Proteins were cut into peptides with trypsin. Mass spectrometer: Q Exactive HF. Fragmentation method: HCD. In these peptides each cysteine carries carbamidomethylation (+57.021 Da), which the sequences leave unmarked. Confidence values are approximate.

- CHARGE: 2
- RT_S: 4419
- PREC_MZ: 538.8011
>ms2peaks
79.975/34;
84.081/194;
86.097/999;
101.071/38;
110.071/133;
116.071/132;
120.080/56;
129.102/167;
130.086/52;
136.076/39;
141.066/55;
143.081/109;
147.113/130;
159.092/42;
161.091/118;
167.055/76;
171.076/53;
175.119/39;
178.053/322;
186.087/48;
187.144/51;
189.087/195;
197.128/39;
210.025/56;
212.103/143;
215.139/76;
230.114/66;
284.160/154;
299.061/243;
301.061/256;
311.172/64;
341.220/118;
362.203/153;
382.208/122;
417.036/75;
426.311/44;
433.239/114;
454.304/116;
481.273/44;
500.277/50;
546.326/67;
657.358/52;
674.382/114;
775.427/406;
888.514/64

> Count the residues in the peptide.
Peptide length = 10 residues.

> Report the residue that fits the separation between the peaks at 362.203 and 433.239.
The gap comes to 71.036. The residue that fits is alanine (A), residue mass 71.037.

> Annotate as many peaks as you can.
K-NH3 immonium at 84.081, L/I immonium at 86.097, Q immonium at 101.071, y1-H2O at 129.102, y1-NH3 at 130.086, y1 at 147.113, a2 at 161.091, b2-H2O at 171.076, internal TI-CO at 187.144, b2 at 189.087, internal TI-H2O at 197.128, internal TQ-H2O at 212.103, internal TI at 215.139, internal TQ at 230.114, b3-H2O at 284.160, y3 at 362.203, y4 at 433.239, y5 at 546.326, y6-NH3 at 657.358, y6 at 674.382, y7 at 775.427, y8 at 888.514

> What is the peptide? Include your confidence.
STITQLASQK [very high]

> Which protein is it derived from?
NADH dehydrogenase [ubiquinone] 1 alpha subcomplex subunit 2 (ndua-2, Q9XWG2), residues 83 to 92.

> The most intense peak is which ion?
The ion at m/z 86.097 is L/I immonium, corresponding to the immonium ion of leucine or isoleucine.